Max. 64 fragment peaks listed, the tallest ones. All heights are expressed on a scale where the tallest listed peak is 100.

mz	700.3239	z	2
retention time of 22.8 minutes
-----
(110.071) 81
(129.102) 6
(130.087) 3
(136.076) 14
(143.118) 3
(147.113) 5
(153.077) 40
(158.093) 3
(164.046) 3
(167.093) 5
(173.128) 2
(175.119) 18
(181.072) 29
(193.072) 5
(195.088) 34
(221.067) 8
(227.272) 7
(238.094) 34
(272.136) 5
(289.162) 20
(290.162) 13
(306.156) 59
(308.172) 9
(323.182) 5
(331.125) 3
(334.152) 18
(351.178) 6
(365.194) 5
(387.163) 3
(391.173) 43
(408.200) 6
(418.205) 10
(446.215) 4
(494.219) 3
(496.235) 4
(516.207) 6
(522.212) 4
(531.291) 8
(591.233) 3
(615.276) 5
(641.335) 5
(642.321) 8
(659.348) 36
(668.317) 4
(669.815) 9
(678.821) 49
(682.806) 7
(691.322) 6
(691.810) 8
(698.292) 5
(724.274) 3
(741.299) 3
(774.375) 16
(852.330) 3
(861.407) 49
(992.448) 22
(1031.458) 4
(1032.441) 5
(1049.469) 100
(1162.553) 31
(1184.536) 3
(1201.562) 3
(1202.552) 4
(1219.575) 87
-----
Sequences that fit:
1. [+43.0058]-HGLGMSDQIENR, 0.90
PTMs: carbamylation on the N-terminus | Formula: C55H90N20O21S | Explained intensity: 65% | Bond coverage: 11 of 11 | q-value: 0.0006 | Neutral mass: 1398.633 Da
Matched peaks: 110.071 = imm(H) | 153.077 = a1 | 158.093 = y1-NH3 | 175.119 = y1 | 181.072 = b1 | 238.094 = b2 | 272.136 = y2-NH3 | 289.162 = y2 | 323.182 = a3 | 331.125 = int(SDQ) | 351.178 = b3 | 408.200 = b4 | 418.205 = y3 | 531.291 = y4 | 641.335 = y5-H2O | 642.321 = y5-NH3 | 659.348 = y5 | 691.322 = precursor-H2O²⁺ | 691.810 = precursor-NH3²⁺ | 741.299 = b7 | 774.375 = y6 | 852.330 = b8-NH3 | 861.407 = y7 | 992.448 = y8 | 1031.458 = y9-H2O | 1032.441 = y9-NH3 | 1049.469 = y9 | 1162.553 = y10 | 1201.562 = y11-H2O | 1202.552 = y11-NH3 | 1219.575 = y11

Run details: Digested with trypsin. Ion dissociation was performed by HCD.